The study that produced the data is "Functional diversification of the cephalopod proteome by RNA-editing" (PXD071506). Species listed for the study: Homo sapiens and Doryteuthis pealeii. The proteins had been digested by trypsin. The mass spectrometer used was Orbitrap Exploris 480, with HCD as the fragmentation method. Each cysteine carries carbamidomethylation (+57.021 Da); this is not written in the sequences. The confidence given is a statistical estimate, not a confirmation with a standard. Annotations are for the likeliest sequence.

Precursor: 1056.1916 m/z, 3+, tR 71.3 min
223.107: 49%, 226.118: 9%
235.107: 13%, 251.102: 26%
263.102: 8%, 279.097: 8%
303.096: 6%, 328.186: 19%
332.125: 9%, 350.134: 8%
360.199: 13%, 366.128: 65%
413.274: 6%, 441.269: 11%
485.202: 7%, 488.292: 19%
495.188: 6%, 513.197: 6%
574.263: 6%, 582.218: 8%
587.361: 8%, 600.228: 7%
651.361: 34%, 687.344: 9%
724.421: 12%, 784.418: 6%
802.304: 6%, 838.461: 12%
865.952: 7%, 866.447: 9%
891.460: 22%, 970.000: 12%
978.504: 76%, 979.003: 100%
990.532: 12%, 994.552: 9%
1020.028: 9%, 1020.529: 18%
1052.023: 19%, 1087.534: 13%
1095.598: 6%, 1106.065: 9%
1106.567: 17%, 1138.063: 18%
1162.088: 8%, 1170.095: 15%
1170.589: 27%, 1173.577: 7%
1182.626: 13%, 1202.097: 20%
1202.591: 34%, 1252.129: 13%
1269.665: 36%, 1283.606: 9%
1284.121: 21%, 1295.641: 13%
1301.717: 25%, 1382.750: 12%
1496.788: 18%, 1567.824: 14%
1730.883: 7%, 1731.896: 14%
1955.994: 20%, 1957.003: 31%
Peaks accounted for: 891.460 y8 | 990.532 y9 | 1301.717 y12 | 651.361 y12(2+) | 328.186 b3 | 441.269 b4 | 413.274 a4
Peptide matches:
#1 LVDIICEKM(+15.99)SESLDTDPTLVNSQTKGTR [60%]
#2 another sequence or form [40%]
Measured neutral mass: 3165.553 Da